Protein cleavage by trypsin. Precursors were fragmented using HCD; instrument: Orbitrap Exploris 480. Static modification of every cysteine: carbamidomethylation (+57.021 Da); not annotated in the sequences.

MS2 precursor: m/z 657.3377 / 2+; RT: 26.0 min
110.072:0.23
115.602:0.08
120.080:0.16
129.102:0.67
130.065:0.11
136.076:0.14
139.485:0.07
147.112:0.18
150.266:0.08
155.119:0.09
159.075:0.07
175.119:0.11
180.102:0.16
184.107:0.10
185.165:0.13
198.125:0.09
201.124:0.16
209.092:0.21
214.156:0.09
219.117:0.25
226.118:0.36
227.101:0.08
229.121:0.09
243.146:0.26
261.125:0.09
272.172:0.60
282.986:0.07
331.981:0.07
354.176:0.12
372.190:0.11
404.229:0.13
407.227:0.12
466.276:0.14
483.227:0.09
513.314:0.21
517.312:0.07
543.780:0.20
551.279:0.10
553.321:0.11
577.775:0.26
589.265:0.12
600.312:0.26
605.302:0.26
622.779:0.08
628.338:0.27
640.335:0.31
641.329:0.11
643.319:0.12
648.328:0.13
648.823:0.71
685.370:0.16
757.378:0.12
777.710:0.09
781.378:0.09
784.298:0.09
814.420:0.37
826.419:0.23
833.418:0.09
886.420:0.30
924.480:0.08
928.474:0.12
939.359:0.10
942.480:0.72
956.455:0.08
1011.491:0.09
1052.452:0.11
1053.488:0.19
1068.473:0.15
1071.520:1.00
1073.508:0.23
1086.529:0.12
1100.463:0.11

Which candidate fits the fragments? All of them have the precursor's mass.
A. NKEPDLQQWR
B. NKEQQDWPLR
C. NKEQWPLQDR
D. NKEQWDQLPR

NKEQWDQLPR, candidate D.

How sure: secure
Fragment annotation:
ion	m/z
y1	175.119
y2	272.172
y4	513.314
y5	628.338
y6	814.420
y7	942.480
y8	1071.520
y9^2	600.312
b2	243.146
b3	372.190
b2-NH3	226.118
b3-H2O	354.176
precursor-H2O^2	648.328
precursor-NH3^2	648.823